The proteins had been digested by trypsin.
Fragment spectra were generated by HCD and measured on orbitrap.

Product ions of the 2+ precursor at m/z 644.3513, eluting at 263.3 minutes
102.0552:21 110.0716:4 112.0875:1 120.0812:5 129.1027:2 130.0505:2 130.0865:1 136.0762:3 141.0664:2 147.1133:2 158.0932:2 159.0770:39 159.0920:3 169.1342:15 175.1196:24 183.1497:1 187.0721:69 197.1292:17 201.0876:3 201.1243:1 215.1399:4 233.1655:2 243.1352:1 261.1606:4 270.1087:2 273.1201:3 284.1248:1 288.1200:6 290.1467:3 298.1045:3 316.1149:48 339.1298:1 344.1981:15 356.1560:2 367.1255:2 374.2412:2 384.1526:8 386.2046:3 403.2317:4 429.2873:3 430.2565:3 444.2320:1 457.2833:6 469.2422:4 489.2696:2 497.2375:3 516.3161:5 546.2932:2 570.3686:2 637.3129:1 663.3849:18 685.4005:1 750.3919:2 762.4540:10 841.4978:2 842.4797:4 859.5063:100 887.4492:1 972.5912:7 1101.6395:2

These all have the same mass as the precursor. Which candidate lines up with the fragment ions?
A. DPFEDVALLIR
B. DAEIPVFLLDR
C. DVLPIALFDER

It is B, DAEIPVFLLDR.

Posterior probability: 0.99
Annotation: imm(E) (102.0552), imm(R-NH3) (112.0875), imm(F) (120.0812), y(1)-NH3 (158.0932), a(2) (159.0770), internal PV-CO (169.1342), y(1) (175.1196), b(2) (187.0721), internal PV (197.1292), internal AE (201.0876), internal EI-CO (215.1399), internal FL-CO (233.1655), internal EI (243.1352), internal FL (261.1606), y(2)-NH3 (273.1201), a(3) (288.1200), y(2) (290.1467), b(3)-H2O (298.1045), b(3) (316.1149), internal PVF (344.1981), y(3)-NH3 (386.2046), y(3) (403.2317), y(7)^2 (430.2565), internal IPVF (457.2833), internal FLLD (489.2696), y(4) (516.3161), internal PVFLL (570.3686), y(5) (663.3849), y(6) (762.4540), y(7)-H2O (841.4978), y(7)-NH3 (842.4797), y(7) (859.5063), y(8) (972.5912), y(9) (1101.6395)